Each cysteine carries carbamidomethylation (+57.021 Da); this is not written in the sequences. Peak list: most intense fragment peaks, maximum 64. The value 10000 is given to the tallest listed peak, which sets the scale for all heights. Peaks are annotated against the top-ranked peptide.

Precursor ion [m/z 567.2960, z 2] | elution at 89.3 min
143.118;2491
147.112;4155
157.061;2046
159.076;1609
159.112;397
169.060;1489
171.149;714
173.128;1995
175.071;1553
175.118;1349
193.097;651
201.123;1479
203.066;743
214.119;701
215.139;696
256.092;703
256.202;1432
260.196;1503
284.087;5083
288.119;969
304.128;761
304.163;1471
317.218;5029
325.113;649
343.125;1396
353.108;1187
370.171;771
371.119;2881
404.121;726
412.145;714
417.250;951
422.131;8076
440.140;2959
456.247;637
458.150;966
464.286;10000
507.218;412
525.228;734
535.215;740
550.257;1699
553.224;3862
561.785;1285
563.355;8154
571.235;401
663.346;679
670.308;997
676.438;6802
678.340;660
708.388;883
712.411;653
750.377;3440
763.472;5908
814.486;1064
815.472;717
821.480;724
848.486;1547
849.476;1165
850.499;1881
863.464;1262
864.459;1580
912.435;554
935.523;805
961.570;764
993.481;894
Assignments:
- 147.112: y1
- 260.196: y2
- 317.218: y3
- 464.286: y4
- 563.355: y5
- 676.438: y6
- 763.472: y7
- 850.499: y8
- 169.060: b2
- 284.087: b3
- 371.119: b4
- 458.150: b5
- 571.235: b6
- 670.308: b7
- 353.108: b4-H2O
- 440.140: b5-H2O
- 553.224: b6-H2O
- 256.092: a3
- 343.125: a4
- 157.061: int(SS-H2O)
- 173.128: int(SL-CO)
- 175.071: int(SS)
- 201.123: int(SL)
- 203.066: int(DS)
- 304.163: int(VFG)
- 417.250: int(LVFG)
Likeliest peptide: [Gln->pyro-Glu]-QGDSSLVFGIK
Assignment confidence: 0.99
Modifications: cyclisation to pyroglutamate on the N-terminus
Molecular formula: C51H80N12O17
Calculated mass: 1132.5764 Da
Mass error: +0.9 ppm
Share of listed intensity explained: 62%
Source protein: DNA-directed RNA polymerase I subunit RPA2 (POLR1B, Q9H9Y6)
Residues: 787-797
Organism: Homo sapiens
Order taken from the database: Q1-G2

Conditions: Sample: Homo sapiens. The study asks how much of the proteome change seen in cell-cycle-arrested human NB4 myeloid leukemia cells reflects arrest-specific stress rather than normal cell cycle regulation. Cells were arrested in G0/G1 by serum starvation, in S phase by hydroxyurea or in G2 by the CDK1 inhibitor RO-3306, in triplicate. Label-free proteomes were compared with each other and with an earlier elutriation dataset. Urea lysis, TCEP/iodoacetamide, Lys-C then trypsin digestion, C18 desalting, hSAX fractionation pooled into 4 fractions; nanoLC C18 50 cm, 220 min gradient, Q Exactive Top10 HCD, label-free quantification. Experimental condition: strain: NB4; material: cells; medium: RPMI-1640; method: label-free nanoLC-MS/MS, Q Exactive, Top10 HCD. For digestion, trypsin was used. Fragmentation used: HCD.